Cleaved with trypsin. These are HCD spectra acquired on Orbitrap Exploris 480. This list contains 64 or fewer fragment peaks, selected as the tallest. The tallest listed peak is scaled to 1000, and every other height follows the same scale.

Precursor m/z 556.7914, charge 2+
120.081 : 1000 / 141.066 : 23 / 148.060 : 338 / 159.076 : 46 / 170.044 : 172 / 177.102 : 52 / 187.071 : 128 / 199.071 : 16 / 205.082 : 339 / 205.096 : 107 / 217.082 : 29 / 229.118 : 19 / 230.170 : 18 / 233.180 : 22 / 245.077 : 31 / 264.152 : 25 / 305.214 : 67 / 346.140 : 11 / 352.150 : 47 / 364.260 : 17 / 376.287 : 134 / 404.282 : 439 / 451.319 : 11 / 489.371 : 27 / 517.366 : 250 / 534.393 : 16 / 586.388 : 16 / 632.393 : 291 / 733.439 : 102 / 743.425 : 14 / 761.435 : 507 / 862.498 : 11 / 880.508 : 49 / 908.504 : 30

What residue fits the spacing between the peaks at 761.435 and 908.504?
A difference of 147.069 is observed; it matches phenylalanine (F), residue mass 147.068.

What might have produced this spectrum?
(tmtpro)-VIDQ(deam)FGE
Conf.: confident, 99%
Other candidates: none close

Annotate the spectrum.
y1 at 148.060 | y2 at 205.082 | y3 at 352.150 | b1 at 404.282 | b2 at 517.366 | b3 at 632.393 | b4 at 761.435 | b5 at 908.504 | y2-H2O at 187.071 | b4-H2O at 743.425 | a1 at 376.287 | a2 at 489.371 | a4 at 733.439 | a5 at 880.508 | internal FG-CO at 177.102 | internal FG at 205.096 | internal DQ(deam)-CO at 217.082 | internal ID at 229.118 | internal DQ(deam) at 245.077 | imm. F at 120.081 | cleaved tag at 305.214

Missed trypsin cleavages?
No, none.

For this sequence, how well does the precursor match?
Calc. m/z 556.7934, error -3.5 ppm.

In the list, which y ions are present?
y1, y2 and y3.

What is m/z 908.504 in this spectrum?
The annotation at m/z 908.504 is b5, which stands for the first 5 residues (VIDQF), charge 1+.